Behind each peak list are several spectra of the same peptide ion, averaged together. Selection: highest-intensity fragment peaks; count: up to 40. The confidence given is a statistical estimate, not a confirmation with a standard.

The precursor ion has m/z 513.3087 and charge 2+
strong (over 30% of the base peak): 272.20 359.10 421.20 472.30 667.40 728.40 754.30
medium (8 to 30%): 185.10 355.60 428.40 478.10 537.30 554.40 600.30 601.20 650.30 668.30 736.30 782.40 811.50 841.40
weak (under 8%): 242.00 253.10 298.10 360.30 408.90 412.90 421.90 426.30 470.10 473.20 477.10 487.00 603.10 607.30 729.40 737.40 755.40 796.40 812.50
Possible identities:
* AIIQQLSPR 99%
Mods: none | Molecular formula: C45H80N14O13 | Monoisotopic mass: 1024.6029 Da | Backbone bonds with an ion: 7 of 8 | Protein: Pof6 interactor protein 1 (sip1, O42998) | Position in protein: 1897-1905 | Taxon: Schizosaccharomyces pombe
Peak annotations:
- b2, 185.10
- y2, 272.20
- b3, 298.10
- y3, 359.10
- y3 M+1, 360.30
- y7^2, 421.20
- b4, 426.30
- y4, 472.30
- y4 M+1, 473.20
- y8^2, 478.10
- b5-NH3, 537.30
- b5, 554.40
- y5, 600.30
- y5 M+1, 601.20
- b6-NH3, 650.30
- b6, 667.40
- b6 M+1, 668.30
- y6, 728.40
- y6 M+1, 729.40
- b7, 754.30
- b7 M+1, 755.40
- y7, 841.40

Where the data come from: The sample is from Schizosaccharomyces pombe. Spectra were acquired by CID fragmentation. Expect fragment mass errors of up to 0.5 m/z.